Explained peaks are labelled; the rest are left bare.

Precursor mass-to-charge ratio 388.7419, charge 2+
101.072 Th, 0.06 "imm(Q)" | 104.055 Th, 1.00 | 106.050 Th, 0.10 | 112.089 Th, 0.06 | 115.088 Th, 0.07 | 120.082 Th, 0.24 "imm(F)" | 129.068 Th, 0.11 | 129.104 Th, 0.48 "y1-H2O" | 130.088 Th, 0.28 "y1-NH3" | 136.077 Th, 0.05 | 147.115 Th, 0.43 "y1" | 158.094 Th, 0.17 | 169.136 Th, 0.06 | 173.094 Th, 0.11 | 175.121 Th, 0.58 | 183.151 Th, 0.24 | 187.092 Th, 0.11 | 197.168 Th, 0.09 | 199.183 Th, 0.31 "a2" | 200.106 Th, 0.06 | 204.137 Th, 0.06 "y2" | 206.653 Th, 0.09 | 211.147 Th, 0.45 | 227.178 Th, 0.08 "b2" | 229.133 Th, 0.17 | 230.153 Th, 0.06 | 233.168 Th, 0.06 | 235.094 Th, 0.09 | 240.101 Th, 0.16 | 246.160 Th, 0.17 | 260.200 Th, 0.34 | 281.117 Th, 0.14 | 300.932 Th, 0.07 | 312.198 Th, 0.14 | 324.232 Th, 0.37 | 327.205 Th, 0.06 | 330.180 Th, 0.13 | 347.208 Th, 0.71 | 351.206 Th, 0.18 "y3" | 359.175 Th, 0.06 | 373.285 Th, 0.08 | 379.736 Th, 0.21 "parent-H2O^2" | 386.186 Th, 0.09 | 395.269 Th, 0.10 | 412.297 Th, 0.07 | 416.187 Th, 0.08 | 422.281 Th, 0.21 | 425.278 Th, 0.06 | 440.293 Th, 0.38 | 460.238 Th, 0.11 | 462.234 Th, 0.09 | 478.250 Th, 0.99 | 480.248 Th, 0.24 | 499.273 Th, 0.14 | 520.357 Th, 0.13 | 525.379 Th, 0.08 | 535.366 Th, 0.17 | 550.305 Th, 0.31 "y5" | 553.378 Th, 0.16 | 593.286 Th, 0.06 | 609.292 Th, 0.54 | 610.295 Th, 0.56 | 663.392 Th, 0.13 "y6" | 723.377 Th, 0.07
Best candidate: LLAQFGK
Estimated confidence: probable, 95%
PTMs: none; Formula: C37H61N9O9; Error: +12.9 ppm; Intensity explained: 21%; Cleavages seen: 5 of 6; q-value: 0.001; Neutral mass: 775.469 Da
Likely interfering peptide: KTPIIMMTAR [z=3] - y1 175.12, b2 230.15, y2 246.16, b3 327.21, y3 347.21, b4 440.29, y4 478.25, b5 553.38, y5 609.29

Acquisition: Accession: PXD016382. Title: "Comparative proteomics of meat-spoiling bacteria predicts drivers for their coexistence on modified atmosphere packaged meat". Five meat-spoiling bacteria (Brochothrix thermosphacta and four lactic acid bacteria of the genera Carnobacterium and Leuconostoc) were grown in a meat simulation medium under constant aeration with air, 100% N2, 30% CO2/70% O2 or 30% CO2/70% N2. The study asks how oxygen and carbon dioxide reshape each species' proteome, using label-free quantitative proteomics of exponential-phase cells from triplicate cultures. Proteins were cut into peptides with trypsin. Instrument used: Q Exactive HF-X. Fragmentation used: HCD.